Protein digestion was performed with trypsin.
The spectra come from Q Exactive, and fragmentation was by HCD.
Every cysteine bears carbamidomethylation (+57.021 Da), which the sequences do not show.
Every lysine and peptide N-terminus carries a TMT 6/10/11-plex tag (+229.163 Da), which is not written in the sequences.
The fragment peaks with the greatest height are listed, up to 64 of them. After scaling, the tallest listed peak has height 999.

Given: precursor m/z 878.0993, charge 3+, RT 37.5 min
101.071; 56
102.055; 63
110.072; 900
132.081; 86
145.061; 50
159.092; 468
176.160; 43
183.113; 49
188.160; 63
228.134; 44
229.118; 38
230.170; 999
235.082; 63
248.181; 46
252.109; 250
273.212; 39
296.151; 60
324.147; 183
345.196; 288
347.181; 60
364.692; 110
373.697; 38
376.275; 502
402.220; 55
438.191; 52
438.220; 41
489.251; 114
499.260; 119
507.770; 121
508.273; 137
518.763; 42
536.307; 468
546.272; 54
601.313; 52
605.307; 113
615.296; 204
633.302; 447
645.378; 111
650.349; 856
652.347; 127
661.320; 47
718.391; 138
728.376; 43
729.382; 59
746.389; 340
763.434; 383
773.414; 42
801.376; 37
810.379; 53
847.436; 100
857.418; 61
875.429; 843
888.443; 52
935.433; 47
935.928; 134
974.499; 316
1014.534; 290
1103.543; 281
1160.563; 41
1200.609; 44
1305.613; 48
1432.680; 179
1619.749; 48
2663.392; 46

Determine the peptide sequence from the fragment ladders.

Given a precursor m/z of 878.0993 and a charge of 3+, the neutral mass equals 2631.276 Da.

y series, C-terminal residue first, counted from water plus a proton (19.018):
y1 376.275: +357.257 = K(+229.16)
y2 536.307: +160.032 = C(+57.02)
y3 650.349: +114.042 = N
y4 763.434: +113.085 = L/I
y6 1014.534: +251.100 = a gap consistent with H + N
y7 1200.609: +186.075 = W
Intact peptide (MH+) less the final y ion: 1431.67 = a gap, not read here

b ions, from the N-terminus, starting at a proton (1.007):
b1 345.196: +344.189 = D with the terminal +229.16
b2 402.220: +57.024 = G
b3 489.251: +87.031 = S
b4 546.272: +57.021 = G
b5 633.302: +87.030 = S
b6 746.389: +113.087 = L/I
b7 875.429: +129.040 = E
b8 974.499: +99.070 = V
b9 1103.543: +129.044 = E
b10 1160.563: +57.020 = G
b ion 1432.680: +272.117 = a gap, not read here

Sequence with mass gaps: DGSGSLEVEG[gap 272.117]W[gap 251.100]LNCK. Mass does not tell L from I, so L stands for either.

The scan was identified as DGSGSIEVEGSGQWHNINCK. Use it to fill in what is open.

- SGQ: calculated 272.112, observed 272.117
- HN: calculated 251.102, observed 251.100
The peptide's calculated mass is 2631.275 Da.

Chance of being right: 0.99
Labelled peaks: 376.275: y1; 536.307: y2; 650.349: y3; 763.434: y4; 1014.534: y6; 507.770: y6^2; 1200.609: y7; 345.196: b1; 402.220: b2; 489.251: b3; 546.272: b4; 633.302: b5; 746.389: b6; 875.429: b7; 974.499: b8; 1103.543: b9; 1160.563: b10; 1432.680: b13; 935.433: b16^2; 499.260: y6-NH3^2; 615.296: b5-H2O; 728.376: b6-H2O; 857.418: b7-H2O; 605.307: a5; 718.391: a6; 847.436: a7; 145.061: int. GS; 228.134: int. NI; 229.118: int. EV; 252.109: int. HN; 296.151: int. WH-CO; 324.147: int. WH; 438.191: int. WHN; 101.071: Q immonium; 102.055: E immonium; 110.072: H immonium; 159.092: W immonium; 230.170: intact tag; 508.273: y6^2 isotope